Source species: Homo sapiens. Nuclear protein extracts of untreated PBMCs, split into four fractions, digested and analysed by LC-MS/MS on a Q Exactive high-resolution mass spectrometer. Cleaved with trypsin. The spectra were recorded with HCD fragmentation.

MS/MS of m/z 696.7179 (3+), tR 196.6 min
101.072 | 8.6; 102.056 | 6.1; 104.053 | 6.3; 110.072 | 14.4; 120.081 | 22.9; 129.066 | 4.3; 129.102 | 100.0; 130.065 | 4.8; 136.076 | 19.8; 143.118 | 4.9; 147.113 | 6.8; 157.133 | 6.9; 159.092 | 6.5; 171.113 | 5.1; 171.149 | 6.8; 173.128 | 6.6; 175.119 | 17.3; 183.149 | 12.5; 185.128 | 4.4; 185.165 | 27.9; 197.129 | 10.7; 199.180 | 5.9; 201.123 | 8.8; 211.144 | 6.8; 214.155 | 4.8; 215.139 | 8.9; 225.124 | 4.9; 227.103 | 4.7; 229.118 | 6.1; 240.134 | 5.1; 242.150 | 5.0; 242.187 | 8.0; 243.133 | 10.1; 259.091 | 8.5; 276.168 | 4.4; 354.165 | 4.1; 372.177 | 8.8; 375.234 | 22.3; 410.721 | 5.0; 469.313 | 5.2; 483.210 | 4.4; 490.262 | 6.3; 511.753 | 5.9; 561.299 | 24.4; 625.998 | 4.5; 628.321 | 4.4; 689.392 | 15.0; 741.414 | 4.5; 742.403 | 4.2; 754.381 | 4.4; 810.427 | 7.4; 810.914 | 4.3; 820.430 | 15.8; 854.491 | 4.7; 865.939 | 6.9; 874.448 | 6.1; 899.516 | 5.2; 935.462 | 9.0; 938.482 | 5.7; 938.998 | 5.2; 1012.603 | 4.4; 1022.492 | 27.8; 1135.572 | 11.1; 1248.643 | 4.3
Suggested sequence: VLKQLEELLSDMKADVTR (very strong, 99%)
Modifications: none; Error: +1.1 ppm; Backbone bonds with an ion: 13 of 17; From protein: Chromodomain-helicase-DNA-binding protein 4 (CHD4, Q14839); Protein positions: 1853-1870
Peak labels: {"a2": 185.165, "y9": 1022.492, "y5": 561.299, "y3": 375.234, "y1": 175.119, "y7": 820.430, "y6": 689.392, "y10": 1135.572, "y8": 935.462, "int. LEE": 372.177, "imm. Q": 101.072, "y15-NH3++": 865.939, "y4": 490.262, "imm. M": 104.053, "y15++": 874.448, "imm. E": 102.056, "y9++": 511.753, "b4": 469.313, "y7++": 410.721, "y16+++": 625.998, "y2": 276.168, "int. LEE-H2O": 354.165}